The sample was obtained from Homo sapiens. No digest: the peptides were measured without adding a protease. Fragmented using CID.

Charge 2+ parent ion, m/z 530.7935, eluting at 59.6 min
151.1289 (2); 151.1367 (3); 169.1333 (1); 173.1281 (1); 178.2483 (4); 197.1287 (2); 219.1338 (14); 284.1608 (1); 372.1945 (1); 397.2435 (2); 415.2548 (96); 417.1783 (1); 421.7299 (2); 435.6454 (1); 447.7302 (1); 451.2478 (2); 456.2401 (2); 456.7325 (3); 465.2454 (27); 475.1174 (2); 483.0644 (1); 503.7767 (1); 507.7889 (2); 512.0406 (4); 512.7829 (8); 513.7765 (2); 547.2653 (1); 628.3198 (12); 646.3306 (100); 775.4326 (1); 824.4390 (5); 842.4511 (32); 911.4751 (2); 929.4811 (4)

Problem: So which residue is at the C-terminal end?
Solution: Leucine or isoleucine, symbol L/I.

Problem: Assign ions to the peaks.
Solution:
mz,ion
219.1338,y2 +SL
415.2548,y4 +PV
775.4326,y7 +FNV
547.2653,b4
646.3306,b5 +V
372.1945,b6^2+ +P
842.4511,b7 +V
421.7299,b7^2+
929.4811,b8 +S
465.2454,b8^2+
397.2435,y4-H2O
628.3198,b5-H2O
824.4390,b7-H2O
911.4751,b8-H2O
456.2401,b8-H2O^2+
456.7325,b8-NH3^2+
169.1333,internal-VP-CO
197.1287,internal-VP
284.1608,internal-PVS

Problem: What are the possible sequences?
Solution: ERFNVPVSL
Assignment confidence: almost certain

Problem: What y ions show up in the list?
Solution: y2, y4 and y7.

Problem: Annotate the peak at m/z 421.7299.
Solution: Peak at m/z 421.7299, assigned b7^2+: the first 7 residues (ERFNVPV), charge 2+.